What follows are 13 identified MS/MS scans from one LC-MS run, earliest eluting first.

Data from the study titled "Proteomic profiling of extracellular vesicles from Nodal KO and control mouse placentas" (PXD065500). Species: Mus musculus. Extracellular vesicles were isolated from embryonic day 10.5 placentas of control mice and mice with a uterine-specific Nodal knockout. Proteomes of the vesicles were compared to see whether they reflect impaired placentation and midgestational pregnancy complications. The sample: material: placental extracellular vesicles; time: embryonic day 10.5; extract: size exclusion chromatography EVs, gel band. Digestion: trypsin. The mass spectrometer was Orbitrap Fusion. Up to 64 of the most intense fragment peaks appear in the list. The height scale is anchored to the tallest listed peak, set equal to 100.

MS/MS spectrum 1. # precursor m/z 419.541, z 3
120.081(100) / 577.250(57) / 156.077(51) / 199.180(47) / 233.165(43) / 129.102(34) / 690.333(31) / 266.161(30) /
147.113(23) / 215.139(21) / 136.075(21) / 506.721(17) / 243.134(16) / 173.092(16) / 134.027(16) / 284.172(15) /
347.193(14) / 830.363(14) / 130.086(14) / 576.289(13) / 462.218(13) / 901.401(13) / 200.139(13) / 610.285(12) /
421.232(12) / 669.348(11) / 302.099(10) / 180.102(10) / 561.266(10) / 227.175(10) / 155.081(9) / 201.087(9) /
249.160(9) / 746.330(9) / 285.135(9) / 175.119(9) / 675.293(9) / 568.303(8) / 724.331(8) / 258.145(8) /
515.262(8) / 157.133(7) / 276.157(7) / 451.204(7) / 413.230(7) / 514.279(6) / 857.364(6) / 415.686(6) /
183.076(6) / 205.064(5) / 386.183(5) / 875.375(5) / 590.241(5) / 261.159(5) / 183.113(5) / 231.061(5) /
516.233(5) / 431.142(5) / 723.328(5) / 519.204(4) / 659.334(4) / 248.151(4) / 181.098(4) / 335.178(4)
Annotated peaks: immonium F = 120.081 | y1 = 156.077 | a2 = 199.180 | b2 = 227.175 | y2-H2O = 266.161 | y2 = 284.172 | y5^2 = 335.178 | int TFH = 386.183 | int FHK = 413.230 | y6^2 = 415.686 | y3 = 421.232 | y7^2 = 451.204 | y8-H2O^2 = 506.721 | int TFHK = 514.279 | y4 = 568.303 | y5 = 669.348 | y6 = 830.363 | y7 = 901.401
Putative IDs: {"LLEAC[+58.0055]TFHKH": 0.90}
From protein: Serotransferrin (Tf, Q921I1); Protein's organism: Mus musculus

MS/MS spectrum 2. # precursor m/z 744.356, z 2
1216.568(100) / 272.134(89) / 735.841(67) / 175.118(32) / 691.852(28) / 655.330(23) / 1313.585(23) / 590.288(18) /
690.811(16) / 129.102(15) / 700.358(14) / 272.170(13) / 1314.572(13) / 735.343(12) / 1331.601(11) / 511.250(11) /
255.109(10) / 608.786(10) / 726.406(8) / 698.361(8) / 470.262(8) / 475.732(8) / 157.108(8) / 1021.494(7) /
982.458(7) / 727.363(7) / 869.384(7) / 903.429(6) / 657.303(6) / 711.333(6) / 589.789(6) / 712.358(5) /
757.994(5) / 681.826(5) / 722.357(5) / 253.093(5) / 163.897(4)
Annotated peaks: y1-H2O = 157.108 | y1 = 175.118 | b2-NH3 = 255.109 | b2 = 272.134 | b8^2 = 475.732 | b9^2 = 511.250 | y10^2 = 608.786 | b11^2 = 657.303 | precursor-H2O^2 = 735.343 | precursor-NH3^2 = 735.841 | y7 = 869.384 | y8 = 982.458 | b9 = 1021.494 | y10 = 1216.568 | b11 = 1313.585 | y11-NH3 = 1314.572 | y11 = 1331.601
Putative IDs: {"RDPHLAC[+58.0055]VAYER": 0.90}

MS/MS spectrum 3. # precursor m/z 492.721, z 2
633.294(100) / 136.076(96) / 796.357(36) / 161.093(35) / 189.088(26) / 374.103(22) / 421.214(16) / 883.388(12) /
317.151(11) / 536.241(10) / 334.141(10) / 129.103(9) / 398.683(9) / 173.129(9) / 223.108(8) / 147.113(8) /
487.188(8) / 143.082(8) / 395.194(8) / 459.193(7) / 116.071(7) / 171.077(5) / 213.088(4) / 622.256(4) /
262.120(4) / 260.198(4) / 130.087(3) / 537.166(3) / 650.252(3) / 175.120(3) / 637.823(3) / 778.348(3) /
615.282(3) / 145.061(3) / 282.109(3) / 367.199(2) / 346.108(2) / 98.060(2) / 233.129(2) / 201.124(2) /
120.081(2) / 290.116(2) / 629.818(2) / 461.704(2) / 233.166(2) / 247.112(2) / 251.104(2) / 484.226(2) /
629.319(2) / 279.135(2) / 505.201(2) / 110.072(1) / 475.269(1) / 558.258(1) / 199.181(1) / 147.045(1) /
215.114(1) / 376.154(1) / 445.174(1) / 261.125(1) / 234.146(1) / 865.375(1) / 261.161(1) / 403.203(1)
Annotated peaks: y1-H2O = 129.103 | y1-NH3 = 130.087 | immonium Y = 136.076 | y1 = 147.113 | a2 = 161.093 | b2-H2O = 171.077 | b2 = 189.088 | int PD = 213.088 | int SY-CO = 223.108 | int YP-CO = 233.129 | int SY = 251.104 | y2 = 260.198 | int YP = 261.125 | y5^2 = 317.151 | b3-H2O = 334.141 | int PDC[+58.0055] = 374.103 | int YPD = 376.154 | y6^2 = 398.683 | y3-H2O = 403.203 | y3 = 421.214 | int PDC[+58.0055]I = 487.188 | y4 = 536.241 | int YPDC[+58.0055] = 537.166 | y5-H2O = 615.282 | y5 = 633.294 | y6-H2O = 778.348 | y6 = 796.357 | y7-H2O = 865.375 | y7 = 883.388
Putative IDs: {"TSYPDC[+58.0055]IK": 0.90}

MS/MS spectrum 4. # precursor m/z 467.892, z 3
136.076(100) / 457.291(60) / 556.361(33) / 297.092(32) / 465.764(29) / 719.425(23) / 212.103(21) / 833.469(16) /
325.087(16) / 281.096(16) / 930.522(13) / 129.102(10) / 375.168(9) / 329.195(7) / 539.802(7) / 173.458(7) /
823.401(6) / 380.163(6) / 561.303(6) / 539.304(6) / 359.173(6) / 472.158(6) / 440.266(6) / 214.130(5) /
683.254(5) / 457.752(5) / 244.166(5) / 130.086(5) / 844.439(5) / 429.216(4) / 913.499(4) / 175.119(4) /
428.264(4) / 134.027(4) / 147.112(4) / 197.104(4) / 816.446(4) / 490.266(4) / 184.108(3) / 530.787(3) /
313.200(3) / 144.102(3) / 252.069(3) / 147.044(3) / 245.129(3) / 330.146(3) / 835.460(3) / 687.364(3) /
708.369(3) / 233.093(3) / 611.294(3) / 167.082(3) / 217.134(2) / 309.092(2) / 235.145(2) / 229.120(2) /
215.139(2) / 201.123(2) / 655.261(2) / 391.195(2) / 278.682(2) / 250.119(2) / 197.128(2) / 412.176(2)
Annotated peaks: y1-H2O = 129.102 | y1-NH3 = 130.086 | immonium Y = 136.076 | y1 = 147.112 | int PN-CO = 184.108 | int PN = 212.103 | int GR = 214.130 | int FP-CO = 217.134 | y2 = 244.166 | int FP = 245.129 | y5^2 = 278.682 | int C[+58.0055]F-CO = 281.096 | a2 = 297.092 | int C[+58.0055]F = 309.092 | int VGR = 313.200 | b2 = 325.087 | int FPN = 359.173 | int PNY = 375.168 | y4-NH3 = 440.266 | y4 = 457.291 | y8^2 = 465.764 | b3 = 472.158 | y9-NH3^2 = 530.787 | y9^2 = 539.304 | y9^2+i = 539.802 | y5 = 556.361 | y10-NH3^2 = 611.294 | a5 = 655.261 | b5 = 683.254 | int PNYVGR = 687.364 | y6 = 719.425 | y7-NH3 = 816.446 | y7 = 833.469 | y8-NH3 = 913.499 | y8 = 930.522
Putative IDs: {"YC[+58.0055]FPNYVGRPK": 0.90}

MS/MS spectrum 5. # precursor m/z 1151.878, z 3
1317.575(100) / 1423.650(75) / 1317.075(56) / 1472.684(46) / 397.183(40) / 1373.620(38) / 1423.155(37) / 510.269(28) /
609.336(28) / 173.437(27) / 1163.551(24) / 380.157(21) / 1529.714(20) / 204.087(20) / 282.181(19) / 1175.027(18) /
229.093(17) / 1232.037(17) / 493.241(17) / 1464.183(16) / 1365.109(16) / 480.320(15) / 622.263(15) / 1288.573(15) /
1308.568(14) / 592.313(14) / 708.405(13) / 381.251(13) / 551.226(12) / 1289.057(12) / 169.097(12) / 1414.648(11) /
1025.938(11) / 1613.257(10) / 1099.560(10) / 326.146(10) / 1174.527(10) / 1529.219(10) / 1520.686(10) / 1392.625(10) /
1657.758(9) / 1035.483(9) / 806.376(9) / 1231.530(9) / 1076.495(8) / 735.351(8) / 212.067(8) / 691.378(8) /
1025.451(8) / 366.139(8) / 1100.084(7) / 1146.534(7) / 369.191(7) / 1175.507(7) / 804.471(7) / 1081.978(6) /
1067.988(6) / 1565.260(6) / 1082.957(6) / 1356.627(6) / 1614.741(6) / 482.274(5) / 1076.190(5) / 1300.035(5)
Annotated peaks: int PA = 169.097 | b2-NH3 = 212.067 | b2 = 229.093 | int PAI = 282.181 | b3 = 326.146 | a4 = 369.191 | b4-NH3 = 380.157 | int PAIV = 381.251 | b4 = 397.183 | int PAIVV = 480.320 | a5 = 482.274 | b5-NH3 = 493.241 | b5 = 510.269 | y4 = 551.226 | b6-NH3 = 592.313 | b6 = 609.336 | y5 = 622.263 | b7-NH3 = 691.378 | b7 = 708.405 | y6 = 735.351 | b8-NH3 = 804.471 | y7 = 806.376 | y18^2 = 1025.451 | y18^2+i = 1025.938 | y9 = 1035.483 | y19^2 = 1081.978 | y11-NH3 = 1146.534 | y11 = 1163.551 | y22^2 = 1231.530 | y22^2+i = 1232.037 | y23^2 = 1288.573 | y23^2+i = 1289.057 | y24-NH3^2 = 1308.568 | y24^2 = 1317.075 | y24^2+i = 1317.575 | y25-NH3^2 = 1365.109 | y25^2 = 1373.620 | y13 = 1392.625 | y26-NH3^2 = 1414.648 | y26^2 = 1423.155 | y26^2+i = 1423.650 | y27-NH3^2 = 1464.183 | y27^2 = 1472.684 | y14 = 1520.686 | y28^2 = 1529.219 | y28^2+i = 1529.714 | y30^2 = 1613.257 | y15 = 1657.758
Putative IDs: {"NNPAIVVIGNNGQINYDHQNDGATQALASC[+58.0055]QR": 0.90}
From protein: Protein ERGIC-53 (Lman1, Q9D0F3); Protein's organism: Mus musculus

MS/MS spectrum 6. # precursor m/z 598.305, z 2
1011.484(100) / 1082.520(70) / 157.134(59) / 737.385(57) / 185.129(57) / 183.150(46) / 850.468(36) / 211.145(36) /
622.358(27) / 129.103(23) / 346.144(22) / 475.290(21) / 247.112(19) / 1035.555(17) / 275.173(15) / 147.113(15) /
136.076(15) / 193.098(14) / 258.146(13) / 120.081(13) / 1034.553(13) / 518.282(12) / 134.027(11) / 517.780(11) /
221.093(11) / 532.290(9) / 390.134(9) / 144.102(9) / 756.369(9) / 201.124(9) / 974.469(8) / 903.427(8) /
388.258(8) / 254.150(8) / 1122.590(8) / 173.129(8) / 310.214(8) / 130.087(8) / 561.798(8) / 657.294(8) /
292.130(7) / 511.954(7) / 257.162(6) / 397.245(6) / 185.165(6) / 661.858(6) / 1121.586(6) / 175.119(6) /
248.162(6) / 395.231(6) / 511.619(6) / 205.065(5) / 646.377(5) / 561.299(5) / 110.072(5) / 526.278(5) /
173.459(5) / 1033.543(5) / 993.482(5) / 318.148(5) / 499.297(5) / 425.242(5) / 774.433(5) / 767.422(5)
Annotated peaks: immonium F = 120.081 | y1-H2O = 129.103 | y1-NH3 = 130.087 | y1 = 147.113 | a2 = 157.134 | int SL-CO = 173.129 | b2 = 185.129 | int SL = 201.124 | y2-H2O = 257.162 | y2-NH3 = 258.146 | y2 = 275.173 | a3 = 318.148 | b3 = 346.144 | y3 = 388.258 | int C[+58.0055]LD = 390.134 | y4 = 475.290 | y5 = 622.358 | y6 = 737.385 | y7 = 850.468 | b8-H2O = 903.427 | y8-H2O = 993.482 | y8 = 1011.484 | y9 = 1082.520
Putative IDs: {"IAC[+58.0055]LDFSLQK": 0.90}
From protein: T-complex protein 1 subunit alpha (Tcp1, P11983); Protein's organism: Mus musculus

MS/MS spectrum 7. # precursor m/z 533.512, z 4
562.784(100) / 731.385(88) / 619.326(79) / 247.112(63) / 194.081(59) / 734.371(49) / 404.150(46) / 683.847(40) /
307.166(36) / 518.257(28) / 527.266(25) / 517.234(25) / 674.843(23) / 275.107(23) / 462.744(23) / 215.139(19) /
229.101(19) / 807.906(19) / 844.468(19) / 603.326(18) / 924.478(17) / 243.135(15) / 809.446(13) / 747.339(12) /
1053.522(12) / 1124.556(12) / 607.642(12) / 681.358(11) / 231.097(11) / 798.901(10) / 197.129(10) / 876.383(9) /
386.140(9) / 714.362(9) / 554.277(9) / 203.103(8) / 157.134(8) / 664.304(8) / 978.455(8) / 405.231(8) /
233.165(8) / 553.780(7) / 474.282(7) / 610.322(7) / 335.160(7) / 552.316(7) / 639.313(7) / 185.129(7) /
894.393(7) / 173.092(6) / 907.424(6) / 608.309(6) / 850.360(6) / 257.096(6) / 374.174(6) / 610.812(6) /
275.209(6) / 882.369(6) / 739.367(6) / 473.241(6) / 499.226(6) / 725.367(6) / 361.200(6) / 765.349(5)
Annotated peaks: int LA-CO = 157.134 | int LA = 185.129 | int TE-CO = 203.103 | int LE-CO = 215.139 | int TE = 231.097 | int LE = 243.135 | a2 = 247.112 | b2-H2O = 257.096 | b2 = 275.107 | y2 = 275.209 | b3-H2O = 386.140 | b3 = 404.150 | y6^2 = 405.231 | y7^2 = 462.744 | b4-H2O = 499.226 | b4 = 517.234 | y8-H2O^2 = 518.257 | y8^2 = 527.266 | y4 = 552.316 | y9-H2O^2 = 553.780 | y9-H2O^2+i = 554.277 | y9^2 = 562.784 | y10-H2O^2 = 610.322 | y10-NH3^2 = 610.812 | y10^2 = 619.326 | b5 = 664.304 | y11-H2O^2 = 674.843 | y5 = 681.358 | y11^2 = 683.847 | y12-H2O^2 = 725.367 | y12^2 = 734.371 | b6-H2O = 747.339 | b6 = 765.349 | y13-H2O^2 = 798.901 | y13^2 = 807.906 | y6 = 809.446 | b7-H2O = 876.383 | b7 = 894.393 | y7 = 924.478 | y8 = 1053.522 | y9 = 1124.556
Putative IDs: {"C[+58.0055]LELFTELAEDKENYKK": 0.90}
From protein: Heat shock protein HSP 90-alpha (Hsp90aa1, P07901); Protein's organism: Mus musculus

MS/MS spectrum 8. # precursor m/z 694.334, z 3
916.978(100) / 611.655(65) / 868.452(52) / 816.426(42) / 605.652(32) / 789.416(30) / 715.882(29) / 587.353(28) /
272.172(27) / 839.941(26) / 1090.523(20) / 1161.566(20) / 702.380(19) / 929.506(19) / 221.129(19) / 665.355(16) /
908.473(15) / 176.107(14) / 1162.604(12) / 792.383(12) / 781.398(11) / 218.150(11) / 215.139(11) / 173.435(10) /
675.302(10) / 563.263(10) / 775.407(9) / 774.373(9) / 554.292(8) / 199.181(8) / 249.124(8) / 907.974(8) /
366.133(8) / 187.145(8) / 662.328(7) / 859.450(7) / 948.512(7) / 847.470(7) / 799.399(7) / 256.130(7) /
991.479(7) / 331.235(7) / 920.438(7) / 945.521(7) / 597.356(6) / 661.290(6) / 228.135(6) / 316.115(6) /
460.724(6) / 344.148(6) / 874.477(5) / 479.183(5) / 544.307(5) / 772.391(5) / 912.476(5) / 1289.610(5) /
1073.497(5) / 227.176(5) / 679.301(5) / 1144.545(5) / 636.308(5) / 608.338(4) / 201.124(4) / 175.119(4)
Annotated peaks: a2 = 187.145 | y2-NH3 = 201.124 | b2 = 215.139 | y2 = 218.150 | int DEA = 316.115 | y3 = 331.235 | int YDEA = 479.183 | y6 = 587.353 | y12-H2O^2 = 636.308 | b6-H2O = 675.302 | y7 = 702.380 | b7-H2O = 774.373 | b7 = 792.383 | y8-NH3 = 799.399 | y8 = 816.426 | y9-NH3 = 912.476 | b8 = 920.438 | y9 = 929.506 | b9 = 991.479 | y10-NH3 = 1073.497 | y10 = 1090.523 | y11 = 1161.566 | y12 = 1289.610
Putative IDs: {"LTYDEAVQAC[+58.0055]LNDGAQIAK": 0.90}
From protein: Hyaluronan and proteoglycan link protein 1 (Hapln1, Q9QUP5); Protein's organism: Mus musculus

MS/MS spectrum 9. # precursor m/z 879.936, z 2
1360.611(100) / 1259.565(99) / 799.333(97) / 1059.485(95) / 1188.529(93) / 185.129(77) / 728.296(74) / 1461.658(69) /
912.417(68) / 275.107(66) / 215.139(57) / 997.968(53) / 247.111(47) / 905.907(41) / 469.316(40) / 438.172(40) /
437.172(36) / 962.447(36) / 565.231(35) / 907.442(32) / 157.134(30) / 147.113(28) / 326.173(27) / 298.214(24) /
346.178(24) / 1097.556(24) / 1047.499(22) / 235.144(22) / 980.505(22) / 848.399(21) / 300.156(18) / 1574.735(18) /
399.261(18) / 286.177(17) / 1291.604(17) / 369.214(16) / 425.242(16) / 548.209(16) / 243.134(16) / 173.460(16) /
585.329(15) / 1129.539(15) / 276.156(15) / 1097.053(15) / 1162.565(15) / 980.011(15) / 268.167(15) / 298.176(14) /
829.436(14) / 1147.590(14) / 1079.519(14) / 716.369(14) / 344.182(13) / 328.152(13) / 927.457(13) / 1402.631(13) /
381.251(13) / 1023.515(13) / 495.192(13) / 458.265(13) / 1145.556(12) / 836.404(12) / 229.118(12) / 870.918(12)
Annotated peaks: y1 = 147.113 | a2 = 157.134 | b2 = 185.129 | int LT = 215.139 | int ALT-H2O = 268.167 | y2 = 276.156 | int ALT = 286.177 | b3 = 298.214 | b4-H2O = 381.251 | b4 = 399.261 | y3 = 437.172 | y4-NH3 = 548.209 | y4 = 565.231 | y5 = 728.296 | y6 = 799.333 | y7 = 912.417 | y8 = 1059.485 | y9 = 1188.529 | y10 = 1259.565 | y11 = 1360.611 | y12 = 1461.658 | y13 = 1574.735
Putative IDs: {"LALTTAEFLAYQC[+58.0055]EK": 0.90}

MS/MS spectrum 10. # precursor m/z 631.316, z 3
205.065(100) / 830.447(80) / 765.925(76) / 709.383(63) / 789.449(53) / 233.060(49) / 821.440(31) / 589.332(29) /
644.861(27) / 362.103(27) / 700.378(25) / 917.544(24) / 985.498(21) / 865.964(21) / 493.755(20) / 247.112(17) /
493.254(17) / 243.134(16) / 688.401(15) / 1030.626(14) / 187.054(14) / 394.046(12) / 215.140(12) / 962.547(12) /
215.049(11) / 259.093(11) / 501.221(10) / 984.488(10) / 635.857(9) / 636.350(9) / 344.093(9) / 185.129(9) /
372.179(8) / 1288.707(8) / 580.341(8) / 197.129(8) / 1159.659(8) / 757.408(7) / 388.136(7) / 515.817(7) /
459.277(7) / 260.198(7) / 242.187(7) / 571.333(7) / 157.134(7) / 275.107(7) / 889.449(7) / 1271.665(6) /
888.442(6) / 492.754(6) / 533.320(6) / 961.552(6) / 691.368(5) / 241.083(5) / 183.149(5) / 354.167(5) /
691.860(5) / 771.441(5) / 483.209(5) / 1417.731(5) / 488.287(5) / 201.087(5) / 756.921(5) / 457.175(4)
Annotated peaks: int AE = 201.087 | a2 = 205.065 | b2-H2O = 215.049 | int EL-CO = 215.140 | b2 = 233.060 | int EE-H2O = 241.083 | y2-H2O = 242.187 | int EL = 243.134 | int EE = 259.093 | y2 = 260.198 | b3-H2O = 344.093 | int ELE-H2O = 354.167 | b3 = 362.103 | int ELE = 372.179 | int EEE = 388.136 | b4-H2O = 457.175 | y8^2 = 459.277 | y4 = 488.287 | int ELEE = 501.221 | y9^2 = 515.817 | y10^2 = 580.341 | y5 = 589.332 | y11-H2O^2 = 635.857 | y11-NH3^2 = 636.350 | y11^2 = 644.861 | y6 = 688.401 | y12-H2O^2 = 700.378 | y12^2 = 709.383 | y13-H2O^2 = 756.921 | y13-NH3^2 = 757.408 | y13^2 = 765.925 | y7-H2O = 771.441 | y7 = 789.449 | y14-H2O^2 = 821.440 | y14^2 = 830.447 | y15^2 = 865.964 | y8 = 917.544 | y9 = 1030.626 | y11 = 1288.707
Putative IDs: {"C[+58.0055]AELEEELKTVTNNLK": 0.90}
From protein: Tropomyosin alpha-1 chain (Tpm1, P58771); Protein's organism: Mus musculus

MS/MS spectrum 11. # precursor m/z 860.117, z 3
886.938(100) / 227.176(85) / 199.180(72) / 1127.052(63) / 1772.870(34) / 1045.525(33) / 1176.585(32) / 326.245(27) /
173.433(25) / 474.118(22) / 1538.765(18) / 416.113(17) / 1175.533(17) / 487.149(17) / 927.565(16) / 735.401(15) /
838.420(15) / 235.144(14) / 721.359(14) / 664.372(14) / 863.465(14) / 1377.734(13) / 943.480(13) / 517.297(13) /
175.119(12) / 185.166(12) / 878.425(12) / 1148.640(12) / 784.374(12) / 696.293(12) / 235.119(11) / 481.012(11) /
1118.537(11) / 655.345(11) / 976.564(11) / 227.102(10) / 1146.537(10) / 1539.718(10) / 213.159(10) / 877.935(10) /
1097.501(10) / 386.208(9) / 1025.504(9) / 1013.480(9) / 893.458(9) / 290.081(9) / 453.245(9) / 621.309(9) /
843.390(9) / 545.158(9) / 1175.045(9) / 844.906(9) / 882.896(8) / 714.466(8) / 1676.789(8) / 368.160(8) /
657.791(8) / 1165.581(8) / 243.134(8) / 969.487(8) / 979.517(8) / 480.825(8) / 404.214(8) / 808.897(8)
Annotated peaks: int LV-CO = 185.166 | a2 = 199.180 | int LV = 213.159 | b2 = 227.176 | int PH = 235.119 | b3 = 326.245 | int YGF = 368.160 | y3-H2O = 386.208 | y3 = 404.214 | y4 = 517.297 | y5 = 664.372 | y6 = 735.401 | y14^2 = 838.420 | y7 = 863.465 | y15-H2O^2 = 877.935 | y15-NH3^2 = 878.425 | y15^2 = 886.938 | y16^2 = 943.480 | y8 = 976.564 | y18^2 = 1045.525 | y19-NH3^2 = 1118.537 | y19^2 = 1127.052 | y10 = 1148.640 | y20^2 = 1176.585 | y12 = 1377.734 | y13 = 1538.765 | y15 = 1772.870
Putative IDs: {"LLVYGFIPHC[+58.0055]TQATLQAFIQEK": 0.90}
From protein: Protein mono-ADP-ribosyltransferase PARP4 (Parp4, E9PYK3); Protein's organism: Mus musculus

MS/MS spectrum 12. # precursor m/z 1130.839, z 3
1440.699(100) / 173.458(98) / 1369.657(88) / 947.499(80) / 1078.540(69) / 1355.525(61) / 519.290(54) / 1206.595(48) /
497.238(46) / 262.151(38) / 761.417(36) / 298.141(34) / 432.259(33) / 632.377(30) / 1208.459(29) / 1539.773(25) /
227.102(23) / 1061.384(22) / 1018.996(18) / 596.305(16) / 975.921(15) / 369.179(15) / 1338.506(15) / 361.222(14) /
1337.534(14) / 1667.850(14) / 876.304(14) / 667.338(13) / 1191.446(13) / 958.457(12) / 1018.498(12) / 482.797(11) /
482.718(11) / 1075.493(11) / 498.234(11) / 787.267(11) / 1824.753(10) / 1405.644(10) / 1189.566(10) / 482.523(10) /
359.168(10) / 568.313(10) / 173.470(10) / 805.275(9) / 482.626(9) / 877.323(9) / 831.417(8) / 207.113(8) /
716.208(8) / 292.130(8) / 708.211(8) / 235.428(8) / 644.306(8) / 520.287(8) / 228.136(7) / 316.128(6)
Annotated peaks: int PE = 227.102 | int QV = 228.136 | y2 = 262.151 | int YQ = 292.130 | int PEA = 298.141 | int WE = 316.128 | y3 = 361.222 | int PEAA = 369.179 | y4 = 432.259 | int PEAAQ = 497.238 | int PEAAQ+i = 498.234 | y5 = 519.290 | y5+i = 520.287 | int PEAAQV = 596.305 | y6 = 632.377 | y7 = 761.417 | b8-H2O = 787.267 | b8 = 805.275 | b9 = 876.304 | y8 = 947.499 | y18^2 = 1018.498 | y18^2+i = 1018.996 | b11 = 1061.384 | y9 = 1078.540 | y10-NH3 = 1189.566 | b12-NH3 = 1191.446 | y10 = 1206.595 | b12 = 1208.459 | b13-H2O = 1337.534 | b13-NH3 = 1338.506 | b13 = 1355.525 | y11 = 1369.657 | y12 = 1440.699 | y13 = 1539.773 | y14 = 1667.850
Putative IDs: {"LC[+58.0055]GGDDDAAGQFFPEAAQVAYQMWELSAVSR": 0.90}

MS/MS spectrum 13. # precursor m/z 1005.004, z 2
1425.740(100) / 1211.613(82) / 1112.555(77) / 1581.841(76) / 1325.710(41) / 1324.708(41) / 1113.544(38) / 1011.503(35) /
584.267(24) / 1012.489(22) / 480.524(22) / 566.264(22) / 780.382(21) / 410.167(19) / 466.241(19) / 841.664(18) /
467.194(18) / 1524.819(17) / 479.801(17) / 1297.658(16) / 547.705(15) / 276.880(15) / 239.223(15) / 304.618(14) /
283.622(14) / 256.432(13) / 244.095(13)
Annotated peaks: b5-H2O = 410.167 | y4 = 466.241 | b6-H2O = 467.194 | b7-H2O = 566.264 | b7 = 584.267 | b9-H2O = 780.382 | y9 = 1011.503 | y10 = 1112.555 | y10+i = 1113.544 | y11 = 1211.613 | y12 = 1324.708 | y12+i = 1325.710 | y13 = 1425.740 | y14 = 1524.819 | y15 = 1581.841
Putative IDs: {"DGPSAGVTIVTC[+58.0055]LASLFSGR": 0.90}
From protein: Lon protease homolog 2, peroxisomal (Lonp2, Q9DBN5); Protein's organism: Mus musculus